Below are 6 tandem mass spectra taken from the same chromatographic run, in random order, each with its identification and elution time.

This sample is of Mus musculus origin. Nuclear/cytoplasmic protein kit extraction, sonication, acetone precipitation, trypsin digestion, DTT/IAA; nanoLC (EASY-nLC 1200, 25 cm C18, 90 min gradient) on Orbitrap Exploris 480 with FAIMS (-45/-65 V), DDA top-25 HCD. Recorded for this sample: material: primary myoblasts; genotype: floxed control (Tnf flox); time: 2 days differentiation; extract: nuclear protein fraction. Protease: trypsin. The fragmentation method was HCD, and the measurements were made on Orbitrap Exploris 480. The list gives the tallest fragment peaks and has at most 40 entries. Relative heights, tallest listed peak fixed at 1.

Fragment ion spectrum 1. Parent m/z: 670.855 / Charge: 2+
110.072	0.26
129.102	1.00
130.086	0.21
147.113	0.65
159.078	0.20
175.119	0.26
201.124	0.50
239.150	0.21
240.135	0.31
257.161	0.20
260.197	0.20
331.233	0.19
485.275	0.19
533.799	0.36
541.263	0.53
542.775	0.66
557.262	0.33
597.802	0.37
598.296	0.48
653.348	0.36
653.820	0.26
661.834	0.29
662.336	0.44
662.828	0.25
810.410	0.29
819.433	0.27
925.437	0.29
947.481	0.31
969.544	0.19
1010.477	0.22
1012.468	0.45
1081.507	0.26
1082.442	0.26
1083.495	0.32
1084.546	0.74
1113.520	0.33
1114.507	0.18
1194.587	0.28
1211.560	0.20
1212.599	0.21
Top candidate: KQHQLDMEALK
Estimated probability: 0.99
Alternative assignments: nothing close
Assignments:
m/z 110.07: imm H
m/z 129.10: y1-H2O
m/z 130.09: y1-NH3
m/z 147.11: y1
m/z 239.15: b2-H2O
m/z 240.14: b2-NH3
m/z 257.16: b2
m/z 260.20: y2
m/z 331.23: y3
m/z 541.26: b9²⁺
m/z 542.78: y9²⁺
m/z 597.80: b10²⁺
m/z 598.30: y10-NH3²⁺
m/z 662.34: precursor-NH3²⁺
m/z 819.43: y7
m/z 947.48: y8
m/z 1010.48: b8
m/z 1081.51: b9
m/z 1084.55: y9
m/z 1194.59: b10
m/z 1212.60: y10
tR = 17.3 min

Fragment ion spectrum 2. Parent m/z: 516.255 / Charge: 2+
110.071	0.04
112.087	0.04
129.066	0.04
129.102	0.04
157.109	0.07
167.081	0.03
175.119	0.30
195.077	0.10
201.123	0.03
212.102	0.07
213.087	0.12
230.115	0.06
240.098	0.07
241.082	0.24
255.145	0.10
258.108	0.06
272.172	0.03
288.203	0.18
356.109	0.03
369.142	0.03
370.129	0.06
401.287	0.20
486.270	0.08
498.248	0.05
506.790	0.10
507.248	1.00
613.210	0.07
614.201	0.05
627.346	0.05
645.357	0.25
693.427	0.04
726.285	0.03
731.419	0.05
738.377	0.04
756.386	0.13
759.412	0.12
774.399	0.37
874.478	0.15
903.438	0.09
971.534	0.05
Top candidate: QEEEDLLR
Estimated probability: 0.99
Alternative assignments: nothing close
Assignments:
m/z 112.09: imm R-NH3
m/z 157.11: y1-H2O
m/z 175.12: y1
m/z 230.12: a2
m/z 240.10: b2-H2O
m/z 241.08: b2-NH3
m/z 258.11: b2
m/z 288.20: y2
m/z 369.14: b3-H2O
m/z 401.29: y3
m/z 507.25: precursor-H2O²⁺
m/z 613.21: b5-H2O
m/z 627.35: y5-H2O
m/z 645.36: y5
m/z 756.39: y6-H2O
m/z 774.40: y6
m/z 903.44: y7
tR = 23.6 min

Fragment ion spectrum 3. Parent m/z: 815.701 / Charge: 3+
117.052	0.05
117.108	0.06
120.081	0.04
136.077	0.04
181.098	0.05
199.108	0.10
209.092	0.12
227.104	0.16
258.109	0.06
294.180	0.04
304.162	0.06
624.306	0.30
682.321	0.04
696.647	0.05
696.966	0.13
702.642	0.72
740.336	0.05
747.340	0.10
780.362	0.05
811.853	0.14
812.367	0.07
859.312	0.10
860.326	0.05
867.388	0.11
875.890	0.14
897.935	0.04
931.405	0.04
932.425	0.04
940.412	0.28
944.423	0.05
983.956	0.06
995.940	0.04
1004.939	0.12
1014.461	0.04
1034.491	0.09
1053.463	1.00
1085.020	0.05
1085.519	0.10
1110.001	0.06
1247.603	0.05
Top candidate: EPIPEEQEMDFRPVEEGEER
Estimated probability: 0.99
Alternative assignments: nothing close
Assignments:
m/z 120.08: imm F
m/z 199.11: a2
m/z 209.09: b2-H2O
m/z 227.10: b2
m/z 258.11: int EQ
m/z 304.16: y2
m/z 624.31: y10²⁺
m/z 702.64: y17³⁺
m/z 740.34: y18³⁺
m/z 747.34: y12²⁺
m/z 811.85: y13²⁺
m/z 875.89: y14²⁺
m/z 931.41: y15-H2O²⁺
m/z 940.41: y15²⁺
m/z 1004.94: y16²⁺
m/z 1053.46: y17²⁺
m/z 1110.00: y18²⁺
m/z 1247.60: y10
tR = 49.6 min

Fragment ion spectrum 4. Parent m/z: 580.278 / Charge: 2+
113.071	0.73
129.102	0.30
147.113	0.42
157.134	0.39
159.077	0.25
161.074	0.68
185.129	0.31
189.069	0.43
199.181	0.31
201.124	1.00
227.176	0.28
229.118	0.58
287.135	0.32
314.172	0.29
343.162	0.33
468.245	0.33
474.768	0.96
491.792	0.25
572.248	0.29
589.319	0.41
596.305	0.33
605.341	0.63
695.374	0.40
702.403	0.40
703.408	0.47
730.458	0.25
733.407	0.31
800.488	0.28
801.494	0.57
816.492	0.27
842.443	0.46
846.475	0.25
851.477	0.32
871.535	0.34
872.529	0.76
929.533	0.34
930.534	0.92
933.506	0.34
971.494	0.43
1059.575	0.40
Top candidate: GMEFVQSFSK
Estimated probability: 0.99
Alternative assignments: nothing close
Assignments:
m/z 129.10: y1-H2O
m/z 147.11: y1
m/z 161.07: a2
m/z 189.07: b2
m/z 468.25: y4
m/z 596.31: y5
m/z 695.37: y6
m/z 842.44: y7
m/z 971.49: y8
Probable second peptide in the scan: VENLLLEAEK, charge 2, m/z 579.33; its peaks: b2 229.12, b3 343.16, y5 589.32, y6 702.40, y8 929.53
tR = 49.2 min

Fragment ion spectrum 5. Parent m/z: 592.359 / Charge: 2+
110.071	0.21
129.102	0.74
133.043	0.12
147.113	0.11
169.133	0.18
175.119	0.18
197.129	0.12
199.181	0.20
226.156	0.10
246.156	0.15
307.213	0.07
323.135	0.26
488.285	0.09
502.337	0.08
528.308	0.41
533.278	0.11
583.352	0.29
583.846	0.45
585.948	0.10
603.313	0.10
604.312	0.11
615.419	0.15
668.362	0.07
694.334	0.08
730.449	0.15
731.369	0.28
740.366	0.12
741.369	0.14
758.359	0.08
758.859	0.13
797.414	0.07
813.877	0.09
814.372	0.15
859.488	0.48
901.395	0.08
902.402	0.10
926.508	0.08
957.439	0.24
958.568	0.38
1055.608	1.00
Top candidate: KPVEDIILTR
Estimated probability: 0.99
Alternative assignments: nothing close
Assignments:
m/z 169.13: int PV-CO
m/z 175.12: y1
m/z 197.13: int PV
m/z 226.16: b2
m/z 307.21: b3-H2O
m/z 502.34: y4
m/z 528.31: y9²⁺
m/z 583.35: precursor-H2O²⁺
m/z 583.85: precursor-NH3²⁺
m/z 615.42: y5
m/z 730.45: y6
m/z 859.49: y7
m/z 958.57: y8
m/z 1055.61: y9
tR = 36.3 min

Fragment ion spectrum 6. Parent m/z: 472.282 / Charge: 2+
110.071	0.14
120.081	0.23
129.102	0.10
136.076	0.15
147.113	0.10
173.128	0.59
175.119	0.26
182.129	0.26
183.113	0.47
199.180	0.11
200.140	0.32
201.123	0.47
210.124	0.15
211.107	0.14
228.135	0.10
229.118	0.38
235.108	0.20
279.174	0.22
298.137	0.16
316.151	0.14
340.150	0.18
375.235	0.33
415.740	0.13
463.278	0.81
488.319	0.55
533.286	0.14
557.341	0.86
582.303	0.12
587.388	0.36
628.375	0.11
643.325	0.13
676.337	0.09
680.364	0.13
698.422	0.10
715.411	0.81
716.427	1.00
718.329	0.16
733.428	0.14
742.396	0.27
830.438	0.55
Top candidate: QVEVLSLR
Estimated probability: 0.85
Alternative assignments: other, 0.15
Assignments:
m/z 175.12: y1
m/z 200.14: a2
m/z 210.12: b2-H2O
m/z 211.11: b2-NH3
m/z 228.14: b2
m/z 340.15: b3-NH3
m/z 375.24: y3
m/z 463.28: precursor-H2O²⁺
m/z 488.32: y4
m/z 587.39: y5
m/z 698.42: y6-H2O
m/z 716.43: y6
tR = 43.5 min